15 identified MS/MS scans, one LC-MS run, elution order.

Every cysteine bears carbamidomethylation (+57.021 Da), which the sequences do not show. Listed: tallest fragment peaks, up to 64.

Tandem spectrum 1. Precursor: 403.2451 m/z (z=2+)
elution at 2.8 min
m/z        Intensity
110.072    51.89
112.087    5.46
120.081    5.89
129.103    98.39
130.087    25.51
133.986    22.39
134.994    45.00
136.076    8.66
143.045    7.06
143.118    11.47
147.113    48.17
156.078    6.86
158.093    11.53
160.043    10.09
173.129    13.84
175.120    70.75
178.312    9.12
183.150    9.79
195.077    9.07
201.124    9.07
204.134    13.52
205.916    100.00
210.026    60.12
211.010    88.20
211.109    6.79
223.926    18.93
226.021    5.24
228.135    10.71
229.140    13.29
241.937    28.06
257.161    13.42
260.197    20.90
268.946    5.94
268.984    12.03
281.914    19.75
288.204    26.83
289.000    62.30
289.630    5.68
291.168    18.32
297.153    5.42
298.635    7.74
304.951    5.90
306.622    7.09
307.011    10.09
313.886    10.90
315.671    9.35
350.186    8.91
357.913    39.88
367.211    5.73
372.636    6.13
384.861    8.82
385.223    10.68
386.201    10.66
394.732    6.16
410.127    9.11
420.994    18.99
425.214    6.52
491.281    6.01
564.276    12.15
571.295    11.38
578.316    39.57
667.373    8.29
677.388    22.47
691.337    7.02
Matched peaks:
ion	m/z
y(1)+ +K	147.113
y(2)+ +G	204.134
y(3)+ +S	291.168
y(5)+ +SL	491.281
y(6)+ +S	578.316
y(7)+ +V	677.388
y(1)-H2O+	129.103
y(1)-NH3+	130.087
precursor-NH3++	394.732
Best match: KVSSLSGK 90%
Elemental formula: C34H64N10O12 | Bond coverage: 6 of 7 | Measured neutral mass: 804.476 Da | Order not fixed by the main ion series: S4-L5

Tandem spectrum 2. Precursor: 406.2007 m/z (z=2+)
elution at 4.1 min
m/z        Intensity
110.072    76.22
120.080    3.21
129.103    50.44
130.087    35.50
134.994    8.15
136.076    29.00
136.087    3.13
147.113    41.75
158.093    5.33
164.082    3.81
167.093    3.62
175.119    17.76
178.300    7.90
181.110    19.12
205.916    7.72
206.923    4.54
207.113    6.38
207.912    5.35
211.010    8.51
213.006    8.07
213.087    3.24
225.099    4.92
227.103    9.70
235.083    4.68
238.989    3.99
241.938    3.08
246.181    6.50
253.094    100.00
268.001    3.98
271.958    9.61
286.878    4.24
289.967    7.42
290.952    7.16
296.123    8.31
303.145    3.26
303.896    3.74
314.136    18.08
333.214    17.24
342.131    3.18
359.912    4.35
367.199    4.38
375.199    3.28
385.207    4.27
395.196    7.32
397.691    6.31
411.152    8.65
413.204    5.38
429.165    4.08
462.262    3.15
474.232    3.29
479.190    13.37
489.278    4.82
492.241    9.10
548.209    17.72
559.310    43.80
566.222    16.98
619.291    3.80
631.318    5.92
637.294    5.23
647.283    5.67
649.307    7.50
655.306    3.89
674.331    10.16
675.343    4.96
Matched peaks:
ion	m/z
y(1)+ +K	147.113
y(2)+ +V	246.181
b(2)+ +DP	213.087
b(3)+ +T	314.136
b(5)+ +HD	566.222
y(1)-H2O+	129.103
y(1)-NH3+	130.087
b(3)-H2O+	296.123
b(5)-H2O+	548.209
b(6)-H2O+	647.283
precursor-NH3++	397.691
H immonium	110.072
Best match: DPTHDVK 85% / something unlisted 15%
Elemental formula: C34H54N10O13 | Bond coverage: 4 of 6 | Measured neutral mass: 810.387 Da | Order not fixed by the main ion series: D1-P2, H4-D5

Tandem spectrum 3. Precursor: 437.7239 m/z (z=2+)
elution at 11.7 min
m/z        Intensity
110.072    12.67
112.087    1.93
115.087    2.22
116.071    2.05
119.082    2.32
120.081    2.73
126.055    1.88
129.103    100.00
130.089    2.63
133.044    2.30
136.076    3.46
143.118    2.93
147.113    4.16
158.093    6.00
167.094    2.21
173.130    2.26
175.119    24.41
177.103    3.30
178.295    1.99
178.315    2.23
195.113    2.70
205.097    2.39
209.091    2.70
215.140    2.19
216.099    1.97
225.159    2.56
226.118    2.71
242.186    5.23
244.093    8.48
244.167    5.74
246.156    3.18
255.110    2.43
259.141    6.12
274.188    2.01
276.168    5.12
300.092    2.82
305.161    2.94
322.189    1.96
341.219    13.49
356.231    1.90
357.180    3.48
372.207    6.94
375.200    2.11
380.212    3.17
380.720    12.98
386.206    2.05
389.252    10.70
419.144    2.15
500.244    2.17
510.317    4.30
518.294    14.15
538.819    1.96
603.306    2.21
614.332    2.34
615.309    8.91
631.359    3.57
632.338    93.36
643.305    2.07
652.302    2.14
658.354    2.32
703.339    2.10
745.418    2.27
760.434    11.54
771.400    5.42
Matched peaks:
ion	m/z
y(1)+ +R	175.119
y(2)+ +A	246.156
y(3)+ +E	375.200
y(5)+ +LD	603.306
y(6)++ +R	380.212
b(4)+	500.244
y(1)-NH3+	158.093
b(2)-NH3+	255.110
R-NH3 immonium	112.087
Best match: DRLDEAR 90%
Elemental formula: C34H59N13O14 | Bond coverage: 5 of 6 | Measured neutral mass: 873.433 Da | Order not fixed by the main ion series: L3-D4

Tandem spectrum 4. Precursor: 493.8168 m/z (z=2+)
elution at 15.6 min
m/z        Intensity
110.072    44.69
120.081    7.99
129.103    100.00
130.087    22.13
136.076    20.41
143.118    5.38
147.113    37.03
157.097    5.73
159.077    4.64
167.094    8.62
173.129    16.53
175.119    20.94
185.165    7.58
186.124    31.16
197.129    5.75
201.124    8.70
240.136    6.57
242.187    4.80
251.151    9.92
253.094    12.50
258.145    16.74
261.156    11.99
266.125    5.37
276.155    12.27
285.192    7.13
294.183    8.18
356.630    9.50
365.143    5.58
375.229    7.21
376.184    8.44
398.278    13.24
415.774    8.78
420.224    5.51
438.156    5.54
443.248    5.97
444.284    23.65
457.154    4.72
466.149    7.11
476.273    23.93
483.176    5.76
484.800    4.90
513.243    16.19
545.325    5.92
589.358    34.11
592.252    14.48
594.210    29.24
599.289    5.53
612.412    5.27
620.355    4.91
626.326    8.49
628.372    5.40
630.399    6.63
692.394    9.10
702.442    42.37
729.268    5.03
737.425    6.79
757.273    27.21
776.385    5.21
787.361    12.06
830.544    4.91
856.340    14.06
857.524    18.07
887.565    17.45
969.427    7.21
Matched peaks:
ion	m/z
y(1)+ +K	147.113
y(2)+ +E	276.155
y(3)+ +V	375.229
y(4)+ +T	476.273
y(5)+ +I	589.358
y(6)+ +I	702.442
y(7)+ +K	830.544
y(7)++	415.774
y(8)+ +G	887.565
y(8)++	444.284
b(2)+ +VG	157.097
b(3)+ +K	285.192
b(4)+ +I	398.278
b(6)+ +IT	612.412
y(1)-NH3+	130.087
y(2)-H2O+	258.145
a(2)+	129.103
internal TV-CO	173.129
internal GK	186.124
internal TV	201.124
internal KI	242.187
Best match: VGKIITVEK 99%
Elemental formula: C45H83N11O13 | Bond coverage: 8 of 8 | Measured neutral mass: 985.619 Da | Order not fixed by the main ion series: none

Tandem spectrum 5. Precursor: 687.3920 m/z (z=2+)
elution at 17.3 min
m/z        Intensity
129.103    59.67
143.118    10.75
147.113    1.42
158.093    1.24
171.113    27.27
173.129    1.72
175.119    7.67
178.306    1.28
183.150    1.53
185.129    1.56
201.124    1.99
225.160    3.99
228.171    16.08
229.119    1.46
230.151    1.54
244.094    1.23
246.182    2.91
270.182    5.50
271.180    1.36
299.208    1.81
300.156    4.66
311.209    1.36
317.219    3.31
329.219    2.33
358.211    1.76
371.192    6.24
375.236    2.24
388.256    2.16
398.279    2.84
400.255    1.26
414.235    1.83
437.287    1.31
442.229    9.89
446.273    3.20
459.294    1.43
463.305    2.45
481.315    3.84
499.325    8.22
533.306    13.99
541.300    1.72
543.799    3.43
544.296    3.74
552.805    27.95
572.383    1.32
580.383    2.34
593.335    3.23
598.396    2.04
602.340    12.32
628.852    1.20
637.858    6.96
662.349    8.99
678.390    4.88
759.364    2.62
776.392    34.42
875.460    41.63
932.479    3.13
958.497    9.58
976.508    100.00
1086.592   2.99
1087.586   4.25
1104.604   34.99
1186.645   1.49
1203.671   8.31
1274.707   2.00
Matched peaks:
ion	m/z
y(1)+ +R	175.119
y(3)+ +SL	375.236
y(4)+ +A	446.273
y(5)+ +S	533.306
y(6)+ +E	662.349
y(7)+ +N	776.392
y(8)+ +V	875.460
y(9)+ +T	976.508
y(10)+ +K	1104.604
y(10)++	552.805
y(11)+ +V	1203.671
y(11)++	602.340
y(12)+ +A	1274.707
y(12)++	637.858
b(2)+ +VA	171.113
b(3)+ +V	270.182
b(4)+ +K	398.279
b(5)+ +T	499.325
b(6)+ +V	598.396
b(11)+	1086.592
b(11)++	543.799
y(1)-NH3+	158.093
y(2)-NH3+	271.180
y(3)-NH3+	358.211
y(7)-NH3+	759.364
y(9)-H2O+	958.497
y(10)-NH3+	1087.586
y(10)-NH3++	544.296
y(11)-NH3+	1186.645
y(11)-H2O++	593.335
y(12)-H2O++	628.852
b(5)-H2O+	481.315
b(6)-H2O+	580.383
a(2)+	143.118
precursor-H2O++	678.390
internal TV-CO	173.129
internal TV	201.124
internal VK	228.171
internal KT	230.151
internal NE	244.094
internal AVK	299.208
internal VKT-H2O	311.209
internal VKT	329.219
internal AVKT	400.255
Best match: VAVKTVNESASLR 99%
Elemental formula: C58H104N18O20 | Bond coverage: 12 of 12 | Measured neutral mass: 1372.769 Da | Order not fixed by the main ion series: none

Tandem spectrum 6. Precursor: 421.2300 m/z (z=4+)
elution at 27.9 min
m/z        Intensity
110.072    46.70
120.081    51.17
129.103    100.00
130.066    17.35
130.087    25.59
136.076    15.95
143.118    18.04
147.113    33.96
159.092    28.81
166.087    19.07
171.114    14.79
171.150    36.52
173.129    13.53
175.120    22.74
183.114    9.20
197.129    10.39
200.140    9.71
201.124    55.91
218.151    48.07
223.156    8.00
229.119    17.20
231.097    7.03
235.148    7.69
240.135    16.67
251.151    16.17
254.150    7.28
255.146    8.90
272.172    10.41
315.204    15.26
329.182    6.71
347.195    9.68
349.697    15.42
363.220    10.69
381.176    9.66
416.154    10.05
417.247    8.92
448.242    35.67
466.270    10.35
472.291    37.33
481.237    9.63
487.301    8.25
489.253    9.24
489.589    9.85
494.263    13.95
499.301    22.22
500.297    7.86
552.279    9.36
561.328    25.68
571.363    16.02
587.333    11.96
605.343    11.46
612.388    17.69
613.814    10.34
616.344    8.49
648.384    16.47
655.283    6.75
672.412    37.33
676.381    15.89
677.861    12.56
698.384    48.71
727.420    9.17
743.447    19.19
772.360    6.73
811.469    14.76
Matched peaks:
ion	m/z
y(1)+ +K	147.113
y(2)+ +A	218.151
y(3)+ +E	347.195
y(4)+ +T	448.242
y(5)+ +I	561.328
y(6)+ +H	698.384
y(6)++	349.697
y(7)+ +I	811.469
y(10)++ +DNW	613.814
y(11)++ +K	677.861
y(1)-H2O+	129.103
y(1)-NH3+	130.087
y(2)-H2O+	200.140
y(2)-NH3+	201.124
y(3)-H2O+	329.182
a(2)+	171.150
H immonium	110.072
W immonium	159.092
Best match: VVEKDNWIHITEAK 98%
Elemental formula: C76H120N20O23 | Bond coverage: 9 of 13 | Measured neutral mass: 1680.891 Da | Order not fixed by the main ion series: V1-E3, D5-W7

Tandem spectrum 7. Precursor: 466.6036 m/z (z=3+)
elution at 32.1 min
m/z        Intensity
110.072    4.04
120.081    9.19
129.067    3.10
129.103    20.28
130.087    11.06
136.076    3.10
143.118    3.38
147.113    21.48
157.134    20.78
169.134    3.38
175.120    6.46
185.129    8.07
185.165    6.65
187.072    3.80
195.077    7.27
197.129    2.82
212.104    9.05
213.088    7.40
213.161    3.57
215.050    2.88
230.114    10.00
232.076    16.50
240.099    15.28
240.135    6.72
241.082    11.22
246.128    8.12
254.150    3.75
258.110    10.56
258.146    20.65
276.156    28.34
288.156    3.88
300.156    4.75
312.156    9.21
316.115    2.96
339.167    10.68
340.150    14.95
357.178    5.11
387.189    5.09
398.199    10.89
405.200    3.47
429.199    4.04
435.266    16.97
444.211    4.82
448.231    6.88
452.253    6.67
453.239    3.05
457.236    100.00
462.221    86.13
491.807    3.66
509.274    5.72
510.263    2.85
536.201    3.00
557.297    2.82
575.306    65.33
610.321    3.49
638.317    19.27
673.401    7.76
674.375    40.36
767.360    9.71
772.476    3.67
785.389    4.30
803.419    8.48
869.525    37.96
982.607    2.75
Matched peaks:
ion	m/z
y(1)+ +R	175.120
y(5)+	673.401
y(6)+ +V	772.476
y(7)+ +P	869.525
y(7)++	435.266
y(8)+ +I	982.607
y(8)++	491.807
b(2)+ +AL	185.129
a(2)+	157.134
Best match: ALACIPVQELKR 90%
Elemental formula: C61H108N18O17S | Bond coverage: 6 of 11 | Measured neutral mass: 1396.789 Da | Order not fixed by the main ion series: A1-L2, A3-C4, Q8-K11

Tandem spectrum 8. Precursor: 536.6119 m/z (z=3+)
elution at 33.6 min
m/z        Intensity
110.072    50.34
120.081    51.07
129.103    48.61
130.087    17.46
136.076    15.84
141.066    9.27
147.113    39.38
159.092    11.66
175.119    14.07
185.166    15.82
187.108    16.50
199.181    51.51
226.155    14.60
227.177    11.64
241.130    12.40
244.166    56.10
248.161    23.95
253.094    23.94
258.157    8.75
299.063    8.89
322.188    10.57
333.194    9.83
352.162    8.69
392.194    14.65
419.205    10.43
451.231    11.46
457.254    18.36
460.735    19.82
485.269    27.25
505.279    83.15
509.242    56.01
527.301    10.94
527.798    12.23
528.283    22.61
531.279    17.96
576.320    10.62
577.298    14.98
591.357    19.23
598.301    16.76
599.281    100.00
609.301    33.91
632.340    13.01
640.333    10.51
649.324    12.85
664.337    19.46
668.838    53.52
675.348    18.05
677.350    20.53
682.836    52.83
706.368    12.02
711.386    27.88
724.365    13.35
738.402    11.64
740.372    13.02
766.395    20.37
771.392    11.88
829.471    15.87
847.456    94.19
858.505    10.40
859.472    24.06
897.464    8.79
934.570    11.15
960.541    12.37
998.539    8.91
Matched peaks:
ion	m/z
y(1)+ +K	147.113
y(2)+ +P	244.166
y(5)+ +LSF	591.357
y(8)++ +FRD	505.279
b(2)+ +TR	258.157
b(5)+ +PED	599.281
b(8)++ +FRD	509.242
b(10)++ +LS	609.301
b(11)++ +F	682.836
y(1)-H2O+	129.103
y(1)-NH3+	130.087
y(2)-H2O+	226.155
b(2)-NH3+	241.130
internal DFR	419.205
F immonium	120.081
Best match: TRPEDFRDLSFPK 99%
Elemental formula: C72H110N20O22 | Bond coverage: 6 of 12 | Measured neutral mass: 1606.814 Da | Order not fixed by the main ion series: T1-R2, P3-D5, F6-D8, L9-S10
Probable co-eluting peptide: HDVVFLITK, 2+, precursor 536.32. Ions: y(2)+ 248.161, b(2)+ 253.094, b(3)+ 352.162, b(4)+ 451.231, b(5)+ 598.301, b(6)+ 711.386, y(8)+ 934.570

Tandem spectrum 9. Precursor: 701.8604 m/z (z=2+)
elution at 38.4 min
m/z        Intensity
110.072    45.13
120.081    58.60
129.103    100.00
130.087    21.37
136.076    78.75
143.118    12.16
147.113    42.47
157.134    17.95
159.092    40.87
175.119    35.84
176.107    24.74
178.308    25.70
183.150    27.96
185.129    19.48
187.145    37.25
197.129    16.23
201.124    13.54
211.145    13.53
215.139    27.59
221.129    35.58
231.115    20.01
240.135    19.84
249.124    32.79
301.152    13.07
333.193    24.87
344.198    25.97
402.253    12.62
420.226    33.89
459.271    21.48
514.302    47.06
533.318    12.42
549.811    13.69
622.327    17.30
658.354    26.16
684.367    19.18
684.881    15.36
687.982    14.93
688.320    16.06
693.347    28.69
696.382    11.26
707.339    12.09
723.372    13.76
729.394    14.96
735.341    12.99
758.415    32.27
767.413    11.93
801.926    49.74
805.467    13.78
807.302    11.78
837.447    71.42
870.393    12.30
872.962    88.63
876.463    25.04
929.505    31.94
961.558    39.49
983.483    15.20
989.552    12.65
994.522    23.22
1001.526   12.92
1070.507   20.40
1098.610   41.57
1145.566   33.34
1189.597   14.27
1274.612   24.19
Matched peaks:
ion	m/z
y(1)+ +K	147.113
y(2)+ +W	333.193
y(3)+ +S	420.226
y(4)+ +I	533.318
y(5)+ +Y	696.382
y(6)+ +A	767.413
y(8)+ +SF	1001.526
y(10)+ +GS	1145.566
y(11)+ +E	1274.612
b(7)+	707.339
b(8)+ +Y	870.393
b(9)+ +I	983.483
b(10)+ +S	1070.507
y(1)-H2O+	129.103
y(1)-NH3+	130.087
b(2)-H2O+	240.135
precursor-NH3++	693.347
F immonium	120.081
Y immonium	136.076
W immonium	159.092
Best match: KEGSSFAYISWK 90%
Elemental formula: C66H95N15O19 | Bond coverage: 9 of 11 | Measured neutral mass: 1401.706 Da | Order not fixed by the main ion series: G3-S4, S5-F6

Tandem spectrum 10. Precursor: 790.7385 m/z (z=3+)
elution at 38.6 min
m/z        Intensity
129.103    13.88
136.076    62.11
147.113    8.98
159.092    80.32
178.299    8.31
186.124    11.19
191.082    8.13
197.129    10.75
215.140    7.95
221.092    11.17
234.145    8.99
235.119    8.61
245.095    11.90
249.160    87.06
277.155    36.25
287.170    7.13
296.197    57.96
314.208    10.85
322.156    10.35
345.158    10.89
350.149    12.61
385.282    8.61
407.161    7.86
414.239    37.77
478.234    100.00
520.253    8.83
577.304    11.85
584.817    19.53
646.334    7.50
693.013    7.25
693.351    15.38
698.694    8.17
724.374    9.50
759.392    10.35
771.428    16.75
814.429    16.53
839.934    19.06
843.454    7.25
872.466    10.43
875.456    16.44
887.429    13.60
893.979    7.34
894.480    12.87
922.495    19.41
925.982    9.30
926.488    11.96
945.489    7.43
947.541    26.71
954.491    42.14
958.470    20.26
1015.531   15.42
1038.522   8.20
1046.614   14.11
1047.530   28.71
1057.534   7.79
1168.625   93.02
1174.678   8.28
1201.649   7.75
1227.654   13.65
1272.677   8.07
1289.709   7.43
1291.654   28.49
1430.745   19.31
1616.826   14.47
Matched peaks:
ion	m/z
y(1)+ +K	147.113
y(2)+ +S	234.145
y(4)+ +PM(ox)	478.234
y(5)+ +V	577.304
y(6)+ +F	724.374
y(7)+ +Y	887.429
y(8)+ +A	958.470
y(9)+ +V	1057.534
y(11)+ +PH	1291.654
y(11)++	646.334
y(15)++	839.934
y(16)++ +A	875.456
y(17)++ +T	925.982
y(18)++ +G	954.491
y(19)++ +W	1047.530
y(19)+++	698.694
b(2)+ +IY	277.155
b(4)+ +WG	520.253
y(1)-H2O+	129.103
y(4)-CH4SO+	414.239
y(8)-CH4SO+	894.480
y(11)-CH4SO+	1227.654
y(16)-CH4SO++	843.454
y(17)-CH4SO++	893.979
y(18)-CH4SO++	922.495
y(18)-H2O++	945.489
y(19)-CH4SO++	1015.531
y(19)-H2O++	1038.522
a(2)+	249.160
internal GK	186.124
internal VP	197.129
internal PH	235.119
internal PM(ox)	245.095
internal TGK	287.170
internal YW-CO	322.156
internal WGT	345.158
internal YW	350.149
Y immonium	136.076
W immonium	159.092
y(17)++ 13C	926.488
Best match: IYWGTATTGKPHVAYFVPM(ox)SK 99%
Elemental formula: C112H164N26O29S | Bond coverage: 14 of 20 | Measured neutral mass: 2369.194 Da | Order not fixed by the main ion series: I1-Y2, T7-K10, P11-H12, P18-M19

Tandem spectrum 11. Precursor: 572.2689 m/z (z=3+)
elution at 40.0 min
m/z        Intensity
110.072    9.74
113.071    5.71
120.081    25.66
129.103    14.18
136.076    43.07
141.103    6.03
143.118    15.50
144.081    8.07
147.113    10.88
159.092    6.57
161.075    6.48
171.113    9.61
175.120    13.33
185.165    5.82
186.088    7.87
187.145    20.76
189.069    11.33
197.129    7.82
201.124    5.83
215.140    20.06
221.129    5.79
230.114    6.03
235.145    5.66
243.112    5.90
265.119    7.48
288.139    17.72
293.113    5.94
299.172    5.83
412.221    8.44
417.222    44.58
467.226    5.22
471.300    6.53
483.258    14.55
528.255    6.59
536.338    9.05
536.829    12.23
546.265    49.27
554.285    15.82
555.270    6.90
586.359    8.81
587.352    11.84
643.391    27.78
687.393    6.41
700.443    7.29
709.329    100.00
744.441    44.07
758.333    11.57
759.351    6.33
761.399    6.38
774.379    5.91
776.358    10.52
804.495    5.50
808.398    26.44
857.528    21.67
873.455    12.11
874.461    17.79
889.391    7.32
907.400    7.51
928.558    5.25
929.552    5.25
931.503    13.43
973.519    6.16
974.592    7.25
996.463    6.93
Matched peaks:
ion	m/z
y(1)+ +R	175.120
y(4)+ +GNA	417.222
y(5)+ +E	546.265
y(6)+ +Y	709.329
y(7)+ +V	808.398
y(9)+ +GM	996.463
b(8)+	776.358
b(9)+ +M	907.400
y(5)-H2O+	528.255
b(5)-H2O+	467.226
b(9)-H2O+	889.391
a(2)+	215.140
internal LG-CO	143.118
internal GM-CO	161.075
internal LG	171.113
internal GQ	186.088
internal GM	189.069
internal YE-CO	265.119
internal GMV	288.139
internal YE	293.113
internal LGQ	299.172
F immonium	120.081
Y immonium	136.076
Best match: ELGQGSFGMVYEGNAR 90%
Elemental formula: C73H111N21O25S | Bond coverage: 7 of 15 | Measured neutral mass: 1713.785 Da | Order not fixed by the main ion series: E1-F7, G13-A15

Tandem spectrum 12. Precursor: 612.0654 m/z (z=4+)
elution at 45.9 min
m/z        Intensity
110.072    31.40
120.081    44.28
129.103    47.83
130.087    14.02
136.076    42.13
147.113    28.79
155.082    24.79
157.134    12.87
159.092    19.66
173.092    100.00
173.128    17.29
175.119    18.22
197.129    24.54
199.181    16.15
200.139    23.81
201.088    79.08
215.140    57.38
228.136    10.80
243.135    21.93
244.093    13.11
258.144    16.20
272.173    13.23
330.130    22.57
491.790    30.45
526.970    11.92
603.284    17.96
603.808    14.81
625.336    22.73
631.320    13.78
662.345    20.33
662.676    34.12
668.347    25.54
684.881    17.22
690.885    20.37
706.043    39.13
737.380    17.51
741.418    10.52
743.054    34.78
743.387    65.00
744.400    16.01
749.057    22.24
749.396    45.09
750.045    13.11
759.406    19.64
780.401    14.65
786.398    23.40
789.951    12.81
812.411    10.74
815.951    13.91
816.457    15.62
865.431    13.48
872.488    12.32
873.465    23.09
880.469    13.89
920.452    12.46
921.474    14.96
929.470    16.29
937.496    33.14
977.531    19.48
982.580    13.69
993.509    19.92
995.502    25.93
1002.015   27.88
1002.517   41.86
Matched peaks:
ion	m/z
y(1)+ +K	147.113
y(7)+	873.465
y(11)++	690.885
y(12)++ +H	759.406
y(13)++ +L	815.951
y(14)++ +E	880.469
y(15)++ +N	937.496
y(15)+++	625.336
y(16)++ +E	1002.015
y(16)+++	668.347
y(17)+++ +L	706.043
y(18)+++ +E	749.057
b(2)+ +AE	201.088
b(3)+ +E	330.130
y(1)-H2O+	129.103
y(1)-NH3+	130.087
y(2)-NH3+	258.144
y(16)-NH3++	993.509
a(2)+	173.092
H immonium	110.072
y(18)+++ 13C	749.396
y(13)++ 13C	816.457
y(16)++ 13C	1002.517
Best match: AEELENELHHLEKENELLQK 98%
Elemental formula: C105H169N29O38 | Bond coverage: 10 of 19 | Measured neutral mass: 2444.232 Da | Order not fixed by the main ion series: A1-E2, H10-K13, E14-Q19

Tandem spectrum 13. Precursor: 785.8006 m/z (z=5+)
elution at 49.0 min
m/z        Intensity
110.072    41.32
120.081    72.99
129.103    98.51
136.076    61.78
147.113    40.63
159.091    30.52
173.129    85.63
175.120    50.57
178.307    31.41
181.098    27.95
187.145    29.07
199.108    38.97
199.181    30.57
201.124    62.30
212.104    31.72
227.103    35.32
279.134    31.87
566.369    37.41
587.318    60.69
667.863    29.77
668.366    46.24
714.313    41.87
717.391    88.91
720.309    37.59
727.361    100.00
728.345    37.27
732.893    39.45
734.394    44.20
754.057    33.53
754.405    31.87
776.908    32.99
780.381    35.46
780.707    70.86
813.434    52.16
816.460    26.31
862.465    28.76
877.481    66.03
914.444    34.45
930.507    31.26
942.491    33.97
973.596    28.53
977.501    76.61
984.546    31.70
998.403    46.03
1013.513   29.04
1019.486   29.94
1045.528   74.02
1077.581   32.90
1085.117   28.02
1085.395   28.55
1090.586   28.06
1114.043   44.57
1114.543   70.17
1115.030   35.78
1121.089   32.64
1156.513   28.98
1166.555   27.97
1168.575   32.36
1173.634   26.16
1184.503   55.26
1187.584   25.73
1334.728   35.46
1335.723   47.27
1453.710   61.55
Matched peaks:
ion	m/z
y(1)+ +K	147.113
y(6)+	813.434
y(9)+ +PEE	1168.575
y(12)+ +PTS	1453.710
y(12)++	727.361
y(16)++	914.444
y(20)++	1114.043
y(21)++ +F	1187.584
b(2)+ +SL	201.124
b(10)+	942.491
b(11)+ +A	1013.513
y(1)-H2O+	129.103
a(2)+	173.129
internal PTVAAF	587.318
H immonium	110.072
F immonium	120.081
y(20)++ 13C	1114.543
Best match: SLGDVGNVTVAVPTVAAFPNTSSTSVPTSPEEHRPFEK 90%
Elemental formula: C172H270N46O59 | Bond coverage: 10 of 37 | Measured neutral mass: 3923.967 Da | Order not fixed by the main ion series: S1-L2, G3-V10, V12-A17, P19-S22, S23-V26, P27-S29, P30-E32, H33-E37

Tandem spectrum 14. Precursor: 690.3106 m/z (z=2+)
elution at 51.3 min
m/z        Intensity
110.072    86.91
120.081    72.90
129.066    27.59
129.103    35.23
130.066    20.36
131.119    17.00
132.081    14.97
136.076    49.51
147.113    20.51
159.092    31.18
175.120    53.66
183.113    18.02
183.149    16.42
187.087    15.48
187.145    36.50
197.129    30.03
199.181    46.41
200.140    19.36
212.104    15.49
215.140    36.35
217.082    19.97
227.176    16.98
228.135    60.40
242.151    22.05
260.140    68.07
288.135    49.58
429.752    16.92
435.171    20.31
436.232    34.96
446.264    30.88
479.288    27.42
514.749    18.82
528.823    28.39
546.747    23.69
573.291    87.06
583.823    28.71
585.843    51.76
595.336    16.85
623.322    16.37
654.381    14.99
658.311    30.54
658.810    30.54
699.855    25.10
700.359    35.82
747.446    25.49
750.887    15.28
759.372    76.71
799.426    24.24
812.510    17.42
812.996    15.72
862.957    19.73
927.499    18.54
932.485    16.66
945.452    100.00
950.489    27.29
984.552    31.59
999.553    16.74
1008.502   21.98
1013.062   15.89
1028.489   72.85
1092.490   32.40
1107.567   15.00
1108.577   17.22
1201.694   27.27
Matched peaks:
ion	m/z
y(1)+ +R	175.120
y(3)+ +NF	436.232
y(4)+ +H	573.291
y(5)+ +W	759.372
y(6)+ +W	945.452
y(7)+ +M(ox)	1092.490
y(7)++	546.747
b(2)+ +TW	288.135
b(3)+ +M(ox)	435.171
y(7)-CH4SO+	1028.489
y(7)-CH4SO++	514.749
a(2)+	260.140
precursor-CH4SO++	658.311
H immonium	110.072
F immonium	120.081
W immonium	159.092
precursor-CH4SO++ 13C	658.810
Best match: TWM(ox)WWHNFR 99%
Elemental formula: C67H82N18O13S | Bond coverage: 6 of 8 | Measured neutral mass: 1378.607 Da | Order not fixed by the main ion series: T1-W2, N7-F8

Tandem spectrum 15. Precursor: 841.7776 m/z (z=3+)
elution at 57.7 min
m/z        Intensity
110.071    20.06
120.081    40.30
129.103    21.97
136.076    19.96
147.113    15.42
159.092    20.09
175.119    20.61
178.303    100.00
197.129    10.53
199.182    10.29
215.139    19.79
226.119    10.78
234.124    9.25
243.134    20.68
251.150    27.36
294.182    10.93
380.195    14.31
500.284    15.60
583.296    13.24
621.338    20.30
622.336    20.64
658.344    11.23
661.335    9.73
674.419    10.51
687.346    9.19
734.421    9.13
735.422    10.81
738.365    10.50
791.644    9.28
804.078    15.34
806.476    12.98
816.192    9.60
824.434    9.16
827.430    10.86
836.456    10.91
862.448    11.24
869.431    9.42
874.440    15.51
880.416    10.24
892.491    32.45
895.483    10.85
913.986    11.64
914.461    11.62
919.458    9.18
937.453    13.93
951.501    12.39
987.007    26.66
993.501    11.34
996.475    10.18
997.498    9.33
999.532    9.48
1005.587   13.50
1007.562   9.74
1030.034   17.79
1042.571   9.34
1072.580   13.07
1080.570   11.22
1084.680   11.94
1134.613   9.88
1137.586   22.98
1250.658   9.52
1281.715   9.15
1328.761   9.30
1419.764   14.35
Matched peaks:
ion	m/z
y(1)+ +K	147.113
y(2)+ +F	294.182
y(11)+	1328.761
y(16)++	951.501
y(18)++ +LE	1072.580
y(20)+++ +HE	804.078
b(2)+ +LH	251.150
b(3)+ +E	380.195
b(15)++	880.416
b(17)++ +IL	993.501
y(1)-H2O+	129.103
H immonium	110.071
F immonium	120.081
Best match: LHELENCSVIEGHLQILLMFK 90%
Elemental formula: C113H183N29O32S2 | Bond coverage: 9 of 20 | Measured neutral mass: 2522.311 Da | Order not fixed by the main ion series: L4-E5, N6-I10, E11-Q15, L18-M19

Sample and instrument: Organism: Homo sapiens. FLAG-tagged insulin receptor expressed in HepG2 cells, anti-FLAG magnetic bead pulldown, on-bead trypsin digestion; data-dependent LC-MS/MS on Orbitrap Fusion Lumos with HCD, compared against synthetic standard peptides. Conditions of this sample: strain: HepG2; material: cells; genotype: ectopic expression of FLAG-tagged insulin receptor; extract: anti-FLAG immunoprecipitation of insulin receptor, on-bead trypsin digest. Digestion was done with trypsin. These are HCD spectra acquired on Orbitrap Fusion Lumos.